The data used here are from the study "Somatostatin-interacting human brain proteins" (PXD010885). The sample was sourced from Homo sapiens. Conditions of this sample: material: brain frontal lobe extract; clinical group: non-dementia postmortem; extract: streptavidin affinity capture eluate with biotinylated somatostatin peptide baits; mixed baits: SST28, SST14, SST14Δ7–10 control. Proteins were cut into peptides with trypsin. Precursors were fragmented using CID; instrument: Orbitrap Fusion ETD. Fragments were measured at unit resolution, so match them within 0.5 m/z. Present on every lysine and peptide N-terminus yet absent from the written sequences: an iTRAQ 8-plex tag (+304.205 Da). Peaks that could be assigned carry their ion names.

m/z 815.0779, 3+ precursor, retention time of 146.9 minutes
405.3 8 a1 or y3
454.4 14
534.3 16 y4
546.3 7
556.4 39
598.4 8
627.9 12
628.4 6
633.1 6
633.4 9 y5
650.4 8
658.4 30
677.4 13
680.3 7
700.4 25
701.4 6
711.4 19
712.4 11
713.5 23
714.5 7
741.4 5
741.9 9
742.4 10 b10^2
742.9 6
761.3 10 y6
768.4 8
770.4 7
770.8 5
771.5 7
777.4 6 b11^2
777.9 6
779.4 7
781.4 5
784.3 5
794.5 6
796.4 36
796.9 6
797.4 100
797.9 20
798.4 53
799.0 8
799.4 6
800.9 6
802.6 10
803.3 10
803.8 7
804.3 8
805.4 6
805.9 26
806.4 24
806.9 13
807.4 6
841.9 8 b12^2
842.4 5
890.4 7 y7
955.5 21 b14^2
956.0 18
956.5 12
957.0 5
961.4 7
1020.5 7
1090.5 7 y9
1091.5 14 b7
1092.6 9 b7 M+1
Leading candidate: QMGFPLIYVEAEQVEDDR
Confidence: probable
Mods: only the fixed ones
Molecular formula: C101[13C]7H167N26[15N]O35S
Calculated mass: 2442.2044 Da
Precursor error: +3.1 ppm
Matched intensity: 15%
Cleavages seen: 7 of 17
Protein's organism: Homo sapiens
Order taken from the database: Q1-I7, Y8-V9, E15-R18